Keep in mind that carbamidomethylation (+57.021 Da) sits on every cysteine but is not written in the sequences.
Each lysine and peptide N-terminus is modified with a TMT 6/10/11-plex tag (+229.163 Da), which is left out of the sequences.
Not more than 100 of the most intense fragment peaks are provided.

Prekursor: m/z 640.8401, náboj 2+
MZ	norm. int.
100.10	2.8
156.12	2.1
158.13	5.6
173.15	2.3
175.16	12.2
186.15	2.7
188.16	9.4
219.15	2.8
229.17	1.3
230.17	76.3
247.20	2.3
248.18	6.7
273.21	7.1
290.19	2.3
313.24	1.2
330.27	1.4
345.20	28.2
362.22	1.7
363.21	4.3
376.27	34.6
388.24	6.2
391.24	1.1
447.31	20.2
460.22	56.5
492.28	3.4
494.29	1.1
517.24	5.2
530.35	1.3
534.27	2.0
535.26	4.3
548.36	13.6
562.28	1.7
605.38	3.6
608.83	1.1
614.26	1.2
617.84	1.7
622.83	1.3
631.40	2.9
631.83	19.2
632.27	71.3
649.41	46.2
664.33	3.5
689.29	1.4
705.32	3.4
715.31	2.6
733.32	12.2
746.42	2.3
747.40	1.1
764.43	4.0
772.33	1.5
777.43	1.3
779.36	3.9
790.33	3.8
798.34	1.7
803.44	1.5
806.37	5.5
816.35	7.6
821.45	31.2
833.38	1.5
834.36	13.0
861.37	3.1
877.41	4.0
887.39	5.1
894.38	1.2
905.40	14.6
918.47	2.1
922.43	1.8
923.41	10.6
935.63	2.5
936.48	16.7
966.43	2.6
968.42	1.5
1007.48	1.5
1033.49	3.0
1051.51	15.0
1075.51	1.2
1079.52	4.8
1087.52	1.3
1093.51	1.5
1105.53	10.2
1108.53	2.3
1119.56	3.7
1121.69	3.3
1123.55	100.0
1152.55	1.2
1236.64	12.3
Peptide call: DDGDTTAK
Confidence: secure
Alternative assignments: none found
Formula: C47[13C]8H91N11[15N]2O21
Calculated monoisotopic mass: 1279.6662 Da
Precursor error: -0.4 ppm
Cleavages seen: 7 of 7
From protein: Uncharacterized protein (NEMVEDRAFT_v1g239814, A7RPN4)
Protein's organism: Nematostella vectensis
Stretches of unproven order: none
Ions assigned: cleaved tag = 230.17 | b1 = 345.20 | y1 = 376.27 | y2 = 447.31 | b2 = 460.22 | b3 = 517.24 | y3-18 = 530.35 | y3 = 548.36 | b4-18 = 614.26 | y4-18 = 631.40 | p-18^2+ = 631.83 | b4 = 632.27 | y4 = 649.41 | a5 = 705.32 | b5-18 = 715.31 | b5 = 733.32 | y5-18 = 746.42 | y5-17 = 747.40 | y5 = 764.43 | y6-18 = 803.44 | a6 = 806.37 | b6-18 = 816.35 | y6 = 821.45 | b6 = 834.36 | a7 = 877.41 | b7-18 = 887.39 | b7 = 905.40 | y7-18 = 918.47 | y7 = 936.48

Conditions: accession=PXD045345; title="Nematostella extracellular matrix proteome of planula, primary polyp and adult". Sample origin: Nematostella vectensis. Peptides were produced with trypsin as the protease. The mass spectrometer used for acquisition was Q Exactive.